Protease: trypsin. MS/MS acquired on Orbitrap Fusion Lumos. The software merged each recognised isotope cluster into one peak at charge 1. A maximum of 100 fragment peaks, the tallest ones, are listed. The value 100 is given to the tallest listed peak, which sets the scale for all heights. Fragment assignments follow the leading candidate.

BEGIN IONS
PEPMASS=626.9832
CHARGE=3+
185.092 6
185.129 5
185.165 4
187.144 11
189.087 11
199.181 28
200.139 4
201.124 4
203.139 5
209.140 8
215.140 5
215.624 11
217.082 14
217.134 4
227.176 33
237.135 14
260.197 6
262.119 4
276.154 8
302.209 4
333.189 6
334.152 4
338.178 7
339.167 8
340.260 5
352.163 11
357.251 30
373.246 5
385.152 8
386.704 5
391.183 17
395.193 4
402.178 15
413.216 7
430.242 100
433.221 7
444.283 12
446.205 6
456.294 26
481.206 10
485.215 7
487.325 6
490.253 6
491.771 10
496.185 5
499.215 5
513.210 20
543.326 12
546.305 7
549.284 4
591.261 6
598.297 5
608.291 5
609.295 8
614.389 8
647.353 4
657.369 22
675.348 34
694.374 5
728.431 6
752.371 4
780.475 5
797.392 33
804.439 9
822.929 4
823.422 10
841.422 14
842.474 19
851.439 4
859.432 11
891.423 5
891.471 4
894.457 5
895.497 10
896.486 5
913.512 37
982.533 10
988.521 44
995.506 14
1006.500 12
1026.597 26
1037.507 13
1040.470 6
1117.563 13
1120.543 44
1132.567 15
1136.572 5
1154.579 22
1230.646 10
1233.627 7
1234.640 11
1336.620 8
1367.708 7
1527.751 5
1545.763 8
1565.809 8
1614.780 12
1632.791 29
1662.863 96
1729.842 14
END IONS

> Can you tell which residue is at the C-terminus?
It is arginine (R).

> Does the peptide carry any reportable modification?
Negative.

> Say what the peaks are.
333.189 (y3 +ASR) | 430.242 (y4 +P) | 215.624 (y4(2+)) | 543.326 (y5 +I) | 657.369 (y6 +N) | 804.439 (y7 +F) | 891.471 (y8 +S) | 988.521 (y9 +P) | 1117.563 (y10 +E) | 1230.646 (y11 +L) | 1367.708 (y12 +H) | 1565.809 (y14 +PT) | 1662.863 (y15 +P) | 217.082 (b2 +TD) | 891.423 (b8) | 1336.620 (b12) | 413.216 (y4-NH3) | 675.348 (y12-H2O(2+)) | 822.929 (y15-H2O(2+)) | 823.422 (y15-NH3(2+)) | 189.087 (a2) | 433.221 (internal PPTH) | 446.205 (internal PSFN) | 546.305 (internal PPTHL)

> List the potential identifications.
TDPPTHLEPSFNIPASR, 99%

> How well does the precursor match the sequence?
Calculated m/z 626.9830 implies an error of +0.3 ppm.

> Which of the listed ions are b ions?
b2, b8 and b12.

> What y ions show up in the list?
y3, y4, y5, y6, y7, y8, y9, y10, y11, y12, y14 and y15.

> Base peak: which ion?
Ion: y4. m/z: 430.242. Corresponds to the last 4 residues (PASR), charge 1+.